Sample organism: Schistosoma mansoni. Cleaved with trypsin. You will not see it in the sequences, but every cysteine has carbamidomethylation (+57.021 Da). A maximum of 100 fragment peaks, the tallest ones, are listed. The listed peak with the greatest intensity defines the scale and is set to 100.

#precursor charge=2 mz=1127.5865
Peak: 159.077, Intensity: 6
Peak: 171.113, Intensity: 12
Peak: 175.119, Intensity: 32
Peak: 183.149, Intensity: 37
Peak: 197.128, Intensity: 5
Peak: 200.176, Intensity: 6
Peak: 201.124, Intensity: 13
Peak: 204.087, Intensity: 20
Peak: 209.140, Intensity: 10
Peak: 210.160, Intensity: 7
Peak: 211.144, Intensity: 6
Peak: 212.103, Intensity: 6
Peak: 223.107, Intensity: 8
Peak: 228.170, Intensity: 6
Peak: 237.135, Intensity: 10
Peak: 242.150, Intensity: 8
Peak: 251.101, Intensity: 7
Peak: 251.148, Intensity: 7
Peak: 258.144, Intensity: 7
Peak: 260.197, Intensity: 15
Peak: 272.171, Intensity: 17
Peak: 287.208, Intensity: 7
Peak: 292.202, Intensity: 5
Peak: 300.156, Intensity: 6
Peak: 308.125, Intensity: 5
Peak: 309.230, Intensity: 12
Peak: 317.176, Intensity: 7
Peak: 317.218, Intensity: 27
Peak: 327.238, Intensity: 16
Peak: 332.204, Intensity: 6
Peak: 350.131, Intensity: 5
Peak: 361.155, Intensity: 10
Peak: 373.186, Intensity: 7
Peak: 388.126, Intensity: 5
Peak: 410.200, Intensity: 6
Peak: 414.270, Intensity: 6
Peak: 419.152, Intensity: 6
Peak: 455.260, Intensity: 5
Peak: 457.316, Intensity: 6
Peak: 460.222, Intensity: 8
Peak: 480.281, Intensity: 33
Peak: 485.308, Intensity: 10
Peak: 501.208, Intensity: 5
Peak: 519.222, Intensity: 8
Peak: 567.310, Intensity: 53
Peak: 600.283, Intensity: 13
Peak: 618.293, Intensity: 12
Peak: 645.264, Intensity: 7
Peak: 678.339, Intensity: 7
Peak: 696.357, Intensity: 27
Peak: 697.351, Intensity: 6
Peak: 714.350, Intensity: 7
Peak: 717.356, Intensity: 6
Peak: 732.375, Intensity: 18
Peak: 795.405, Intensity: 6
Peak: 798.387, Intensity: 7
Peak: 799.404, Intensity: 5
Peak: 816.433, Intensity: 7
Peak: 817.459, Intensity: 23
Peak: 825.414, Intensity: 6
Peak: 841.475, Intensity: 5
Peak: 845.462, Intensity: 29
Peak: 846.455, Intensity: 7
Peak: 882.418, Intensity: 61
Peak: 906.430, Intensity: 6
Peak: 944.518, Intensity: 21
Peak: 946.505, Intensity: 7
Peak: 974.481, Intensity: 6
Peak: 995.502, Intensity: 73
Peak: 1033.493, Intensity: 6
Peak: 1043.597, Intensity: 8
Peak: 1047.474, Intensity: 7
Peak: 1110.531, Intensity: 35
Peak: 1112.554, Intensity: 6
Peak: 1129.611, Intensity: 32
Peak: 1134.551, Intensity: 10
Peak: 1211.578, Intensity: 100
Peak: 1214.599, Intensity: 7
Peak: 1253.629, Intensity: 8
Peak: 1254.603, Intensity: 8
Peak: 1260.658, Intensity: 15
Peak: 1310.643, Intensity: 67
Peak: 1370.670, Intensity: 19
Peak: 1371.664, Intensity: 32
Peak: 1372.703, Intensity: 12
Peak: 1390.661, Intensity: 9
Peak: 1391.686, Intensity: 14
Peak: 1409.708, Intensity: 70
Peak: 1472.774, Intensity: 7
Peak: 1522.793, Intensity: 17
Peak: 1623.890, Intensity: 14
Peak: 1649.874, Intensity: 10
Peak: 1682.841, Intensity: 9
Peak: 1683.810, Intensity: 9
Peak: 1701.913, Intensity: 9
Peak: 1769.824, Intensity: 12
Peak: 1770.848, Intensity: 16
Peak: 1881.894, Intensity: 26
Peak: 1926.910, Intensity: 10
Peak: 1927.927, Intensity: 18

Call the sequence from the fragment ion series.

For the precursor at m/z 1127.5865 in charge state 2+, the neutral mass is 2253.158 Da.

y series | from C-terminus | start H2O + H+ (19.018):
y2 260.197: +241.179 = a gap that could be K + L/I
y3 317.218: +57.021 = G
y4 480.281: +163.063 = Y
y5 567.310: +87.029 = S
y6 696.357: +129.047 = E
y 882.418: +186.061 = a gap that could be W, or A + D, or E + G
y 995.502: +113.084 = L/I
y 1110.531: +115.029 = D
y 1211.578: +101.047 = T
y 1310.643: +99.065 = V
y 1409.708: +99.065 = V
y 1522.793: +113.085 = L/I
y 1682.841: +160.048 = C(+57.02)
y 1927.927: +245.086 = a gap that could be M + N
Remainder from the last y ion to MH+: 326.24 = a gap that this step does not resolve

b ladder, starting at 1.007 for a proton, read from the N-terminus:
b2 228.170: +227.163 = a gap that could be K + V
b3 327.238: +99.068 = V
b4 414.270: +87.032 = S
b5 485.308: +71.038 = A
b7 732.375: +247.067 = a gap that could be C(+57.02) + S
b8 845.462: +113.087 = L/I
b9 944.518: +99.056 = V
b10 1043.597: +99.079 = V

Joining the ladders at b 485.308 and y 1682.841: 87.02 = S

Reading, N- to C-terminus: [227.163 Da]VSASCLVVTDL[186.061 Da]ESYG[241.179 Da] (unresolved stretches are given as masses). I and L are not distinguished.

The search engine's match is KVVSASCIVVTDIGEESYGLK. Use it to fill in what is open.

The gap of 227.163 is KV, calculated 227.163.
The gap of 186.061 is GE, calculated 186.064.
The gap of 241.179 is LK, calculated 241.179.
Whole peptide: calculated 2253.156 Da, measured 2253.158.

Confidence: 99%
Fragment annotation: {"159.077": "int SA", "171.113": "int IG", "200.176": "a2", "201.124": "int VT", "210.160": "b2-H2O", "211.144": "b2-NH3", "223.107": "int SY-CO", "228.170": "b2", "251.101": "int SY", "258.144": "int VSA", "260.197": "y2", "300.156": "int IGE", "308.125": "int SYG", "309.230": "b3-H2O", "317.218": "y3", "327.238": "b3", "361.155": "int SCI", "414.270": "b4", "457.316": "a5", "460.222": "int SCIV", "480.281": "y4", "485.308": "b5", "567.310": "y5", "678.339": "y6-H2O", "696.357": "y6", "714.350": "b7-H2O", "732.375": "b7", "817.459": "a8", "845.462": "b8", "882.418": "y8", "944.518": "b9", "995.502": "y9", "1043.597": "b10", "1110.531": "y10", "1211.578": "y11", "1310.643": "y12", "1391.686": "y13-H2O", "1409.708": "y13", "1522.793": "y14", "1682.841": "y15", "1927.927": "y18"}